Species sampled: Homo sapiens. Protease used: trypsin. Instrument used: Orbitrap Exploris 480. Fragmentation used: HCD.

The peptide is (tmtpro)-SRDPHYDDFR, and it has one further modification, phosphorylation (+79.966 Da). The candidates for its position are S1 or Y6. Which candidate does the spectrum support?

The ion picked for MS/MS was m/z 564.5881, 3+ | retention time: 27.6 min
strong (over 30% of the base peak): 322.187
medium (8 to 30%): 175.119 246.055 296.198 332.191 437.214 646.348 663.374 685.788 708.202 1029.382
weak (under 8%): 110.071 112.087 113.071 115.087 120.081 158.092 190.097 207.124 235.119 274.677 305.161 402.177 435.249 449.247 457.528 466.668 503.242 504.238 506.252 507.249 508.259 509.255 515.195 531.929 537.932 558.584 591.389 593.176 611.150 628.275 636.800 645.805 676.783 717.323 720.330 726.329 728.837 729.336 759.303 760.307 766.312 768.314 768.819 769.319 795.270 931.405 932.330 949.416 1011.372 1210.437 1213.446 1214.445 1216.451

The modified site is Y6, giving (tmtpro)-SRDPHY(ph)DDFR. Agreement with b3^2+ at 332.191, b3 at 663.374 and y7 at 1029.382 is found for Y6 but not for S1.

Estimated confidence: 99%
Interpreted peaks: 110.071 Imm-H | 112.087 Imm-R-NH3 | 120.081 Imm-F | 158.092 y1-NH3 | 175.119 y1 | 207.124 int PH-CO | 235.119 int PH | 274.677 b2^2+ | 305.161 y2-NH3 | 322.187 y2 | 332.191 b3^2+ | 437.214 y3 | 449.247 b5^2+ | 466.668 y6^2+ | 515.195 y7^2+ | 531.929 p-H3PO4^3+ | 558.584 p-H2O^3+ | 593.176 int DPHY(ph) | 611.150 int HY(ph)DD | 628.275 b7^2+ | 646.348 b3-NH3 | 663.374 b3 | 676.783 b8-H2O^2+ | 685.788 b8^2+ | 708.202 int PHY(ph)DD | 795.270 y5 | 932.330 y6 | 1011.372 y7-H2O | 1029.382 y7